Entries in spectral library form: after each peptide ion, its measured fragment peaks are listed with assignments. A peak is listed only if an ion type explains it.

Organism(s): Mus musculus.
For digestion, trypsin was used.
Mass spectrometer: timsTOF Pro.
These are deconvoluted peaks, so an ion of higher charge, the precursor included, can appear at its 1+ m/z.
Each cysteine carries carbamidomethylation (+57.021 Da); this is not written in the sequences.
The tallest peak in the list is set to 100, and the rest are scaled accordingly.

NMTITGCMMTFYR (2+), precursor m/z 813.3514
[218.094,1%] a2
[246.089,3%] b2
[329.126,9%] b3-H2O
[330.109,1%] b3-NH3
[338.182,2%] y2
[347.137,10%] b3
[432.225,1%] a4
[442.210,19%] b4-H2O
[460.221,4%] b4
[485.249,6%] y3
[543.259,4%] b5-H2O
[544.246,4%] b5-NH3
[561.271,10%] b5
[586.297,8%] y4
[600.284,2%] b6-H2O
[601.258,2%] b6-NH3
[618.290,2%] b6
[717.339,11%] y5
[778.318,2%] b7
[804.345,6%] p-H2O 2+
[848.379,10%] y6
[1008.403,12%] y7
[1040.405,2%] b9
[1065.429,39%] y8
[1141.459,2%] b10
[1166.477,47%] y9
[1279.565,20%] y10
[1380.609,24%] y11
[1511.646,1%] y12
[1625.696,100%] p
ID confidence: 0.99